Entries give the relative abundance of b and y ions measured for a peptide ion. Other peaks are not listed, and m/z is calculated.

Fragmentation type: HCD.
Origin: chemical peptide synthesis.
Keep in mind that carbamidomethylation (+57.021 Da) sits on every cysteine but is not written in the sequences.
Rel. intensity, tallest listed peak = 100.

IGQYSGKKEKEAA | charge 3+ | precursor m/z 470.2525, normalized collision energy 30
161.092 2 y(2)
171.113 5 b(2)
290.135 1 y(3)
299.171 2 b(3)
338.187 1 y(6)^2+
402.235 1 y(7)^2+
418.230 2 y(4)
430.745 1 y(8)^2+
462.235 1 b(4)
474.261 4 y(9)^2+
547.272 2 y(5)
555.793 15 y(10)^2+
619.822 9 y(11)^2+
624.833 1 b(11)^2+
648.333 100 y(12)^2+
660.351 1 b(12)^2+
675.367 3 y(6)
803.462 1 y(7)
860.484 2 y(8)
862.478 1 b(8)
947.516 4 y(9)
1110.579 3 y(10)

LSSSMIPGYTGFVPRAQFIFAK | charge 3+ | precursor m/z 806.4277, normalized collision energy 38
147.113 79 y(1)
183.113 28 y(3)^2+
201.123 64 b(2)
218.150 91 y(2)
288.155 6 b(3)
365.218 100 y(3)
375.187 11 b(4)
478.302 14 y(4)
506.228 31 b(5)
625.371 5 y(5)
690.893 5 y(12)^2+
741.417 10 y(13)^2+
822.948 9 y(14)^2+
851.459 14 y(15)^2+
899.986 84 y(16)^2+
956.528 5 y(17)^2+
1077.620 73 y(9)
1176.689 23 y(10)
1323.757 17 y(11)
1380.779 45 y(12)
1481.826 34 y(13)
1701.911 14 y(15)
1798.964 17 y(16)

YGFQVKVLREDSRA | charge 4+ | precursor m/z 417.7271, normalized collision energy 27
221.092 2 b(2)
333.188 10 y(3)
358.540 1 y(9)^3+
367.183 1 y(6)^2+
391.563 1 y(10)^3+
423.725 3 y(7)^2+
434.249 5 y(11)^3+
448.215 1 y(4)
473.259 11 y(8)^2+
483.272 19 y(12)^3+
502.279 100 y(13)^3+
537.307 19 y(9)^2+
577.258 1 y(5)
586.841 30 y(10)^2+
650.870 24 y(11)^2+

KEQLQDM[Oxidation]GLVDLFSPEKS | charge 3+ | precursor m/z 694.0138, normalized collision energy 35
106.050 6 y(1)
234.145 48 y(2)
258.145 10 b(2)
314.177 3 b(5)^2+
363.187 8 y(3)
371.690 8 b(6)^2+
386.203 11 b(3)
445.208 11 b(7)^2+
460.240 100 y(4)
473.719 15 b(8)^2+
499.287 14 b(4)
530.261 5 b(9)^2+
547.272 52 y(5)
627.346 18 b(5)
637.308 5 b(11)^2+
693.850 9 b(12)^2+
694.341 53 y(6)
742.373 29 b(6)
807.425 19 y(7)
889.408 6 b(7)
922.452 56 y(8)
946.430 60 b(8)
976.469 7 y(17)^2+
1021.520 36 y(9)
1059.514 26 b(9)
1158.582 4 b(10)
1191.626 5 y(11)
1273.609 12 b(11)

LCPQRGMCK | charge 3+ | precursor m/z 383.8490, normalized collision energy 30
147.113 10 y(1)
274.122 8 b(2)
307.143 11 y(2)
390.186 3 y(6)^2+
438.713 100 y(7)^2+
495.205 3 y(4)
518.728 18 y(8)^2+
651.307 6 y(5)
779.365 12 y(6)
876.418 3 y(7)

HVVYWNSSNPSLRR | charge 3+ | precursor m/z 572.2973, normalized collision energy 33
175.119 7 y(1)
237.135 29 b(2)
314.698 3 y(5)^2+
331.220 1 y(2)
336.203 5 b(3)
343.176 1 b(5)^2+
371.720 1 y(6)^2+
400.198 1 b(6)^2+
415.236 1 y(7)^2+
443.714 1 b(7)^2+
444.304 1 y(3)
458.752 2 y(8)^2+
499.266 3 b(4)
515.773 4 y(9)^2+
531.336 1 y(4)
608.813 11 y(10)^2+
628.389 4 y(5)
685.346 1 b(5)
690.344 27 y(11)^2+
739.879 100 y(12)^2+
742.432 1 y(6)
770.886 1 b(13)^2+
789.413 34 y(13)^2+
799.389 1 b(6)
829.464 1 y(7)
886.421 1 b(7)
916.496 1 y(8)
973.453 1 b(8)
1030.539 1 y(9)
1087.496 1 b(9)
1216.618 1 y(10)

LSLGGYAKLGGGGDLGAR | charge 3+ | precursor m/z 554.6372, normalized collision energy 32
175.119 5 y(1)
201.123 24 b(2)
208.634 1 y(4)^2+
246.156 1 y(2)
303.178 6 y(3)
371.229 1 b(4)
416.262 21 y(4)
436.733 1 y(10)^2+
500.780 14 y(11)^2+
536.299 15 y(12)^2+
588.310 3 y(6)
617.831 7 y(13)^2+
645.331 6 y(7)
646.341 23 y(14)^2+
662.351 1 b(7)
674.852 100 y(15)^2+
702.353 13 y(8)
731.394 43 y(16)^2+
759.374 66 y(9)
774.910 44 y(17)^2+
790.446 3 b(8)
872.458 44 y(10)
1000.553 11 y(11)
1071.591 5 y(12)
1348.697 1 y(15)

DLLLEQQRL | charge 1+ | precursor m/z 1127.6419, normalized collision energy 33
229.118 26 b(2)
288.203 7 y(2)
342.202 57 b(3)
416.262 8 y(3)
455.286 21 b(4)
544.320 47 y(4)
584.329 15 b(5)
673.363 6 y(5)
712.388 7 b(6)
786.447 6 y(6)
840.446 4 b(7)
899.531 20 y(7)
996.547 16 b(8)
1012.615 100 y(8)

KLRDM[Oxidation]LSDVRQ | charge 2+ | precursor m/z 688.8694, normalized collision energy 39
147.076 63 y(1)
242.186 3 b(2)
303.178 4 y(2)
398.287 5 b(3)
402.246 100 y(3)
488.250 3 b(8)^2+
513.314 6 b(4)
517.273 4 y(4)
604.305 3 y(5)
615.835 3 b(10)^2+
717.389 2 y(6)
975.493 8 b(8)

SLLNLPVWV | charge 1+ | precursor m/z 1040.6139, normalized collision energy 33
201.123 51 b(2)
304.166 100 y(2)
314.207 58 b(3)
428.250 35 b(4)
500.287 46 y(4)
541.334 27 b(5)

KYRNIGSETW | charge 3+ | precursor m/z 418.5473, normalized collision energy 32
205.097 100 y(1)
306.145 9 y(2)
338.200 8 b(5)^2+
366.711 9 b(6)^2+
410.227 50 b(7)^2+
474.749 24 b(8)^2+
525.272 13 b(9)^2+
562.310 12 b(4)
675.394 9 b(5)
732.415 30 b(6)
819.447 18 b(7)
948.490 45 b(8)

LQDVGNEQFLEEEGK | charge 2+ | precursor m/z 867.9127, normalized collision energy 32
147.113 5 y(1)
204.134 30 y(2)
242.150 67 b(2)
333.177 22 y(3)
357.177 100 b(3)
456.245 6 b(4)
462.219 28 y(4)
513.267 2 b(5)
591.262 38 y(5)
689.828 2 y(12)^2+
704.346 32 y(6)
851.415 34 y(7)
979.473 16 y(8)
1031.479 2 b(9)
1108.516 15 y(9)
1222.559 13 y(10)
1279.580 55 y(11)
1378.649 16 y(12)
1493.675 34 y(13)

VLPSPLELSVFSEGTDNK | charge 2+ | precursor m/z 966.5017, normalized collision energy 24
147.113 1 y(1)
213.160 5 b(2)
261.156 3 y(2)
310.213 1 b(3)
376.183 1 y(3)
397.245 2 b(4)
477.230 1 y(4)
494.297 1 b(5)
534.252 3 y(5)
607.381 1 b(6)
663.294 2 y(6)
736.424 1 b(7)
750.326 4 y(7)
768.383 20 y(14)^2+
811.899 2 y(15)^2+
849.508 2 b(8)
860.425 100 y(16)^2+
897.395 8 y(8)
916.967 5 y(17)^2+
936.540 1 b(9)
996.463 3 y(9)
1035.609 1 b(10)
1083.495 8 y(10)
1182.677 1 b(11)
1196.579 6 y(11)
1269.709 1 b(12)
1325.622 3 y(12)
1438.706 1 y(13)
1535.759 8 y(14)
1622.791 2 y(15)
1719.844 6 y(16)